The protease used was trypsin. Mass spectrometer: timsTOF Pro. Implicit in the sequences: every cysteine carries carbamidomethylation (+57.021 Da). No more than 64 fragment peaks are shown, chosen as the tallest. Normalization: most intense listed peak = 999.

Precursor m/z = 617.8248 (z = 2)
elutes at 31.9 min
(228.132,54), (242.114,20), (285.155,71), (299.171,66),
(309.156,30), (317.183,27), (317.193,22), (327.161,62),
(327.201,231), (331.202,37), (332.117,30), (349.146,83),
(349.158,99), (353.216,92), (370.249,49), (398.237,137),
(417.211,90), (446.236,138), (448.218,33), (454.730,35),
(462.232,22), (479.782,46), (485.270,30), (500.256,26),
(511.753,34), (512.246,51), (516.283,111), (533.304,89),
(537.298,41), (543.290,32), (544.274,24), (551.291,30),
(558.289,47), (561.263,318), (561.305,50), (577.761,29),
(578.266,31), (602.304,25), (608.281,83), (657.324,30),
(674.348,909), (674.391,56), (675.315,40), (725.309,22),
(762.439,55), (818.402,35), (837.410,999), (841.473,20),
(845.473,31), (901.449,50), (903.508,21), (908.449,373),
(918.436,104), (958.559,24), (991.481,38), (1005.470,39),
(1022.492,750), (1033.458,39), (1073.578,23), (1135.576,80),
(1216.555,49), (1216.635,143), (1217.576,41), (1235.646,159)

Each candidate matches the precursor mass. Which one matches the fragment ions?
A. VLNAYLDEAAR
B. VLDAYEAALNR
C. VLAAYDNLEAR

A, sequence VLNAYLDEAAR.

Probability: 99%
Peak assignments: [(299.171, "LNA internal"), (317.193, "y3"), (327.201, "b3"), (370.249, "a4"), (398.237, "b4"), (446.236, "y4"), (454.730, "y8^2+"), (462.232, "LNAY internal"), (511.753, "y9^2+"), (543.290, "b5-H2O"), (544.274, "b5-NH3"), (561.263, "y5"), (561.305, "b5"), (657.324, "y6-NH3"), (674.348, "y6"), (674.391, "b6"), (837.410, "y7"), (908.449, "y8"), (1005.470, "y9-NH3"), (1022.492, "y9"), (1135.576, "y10")]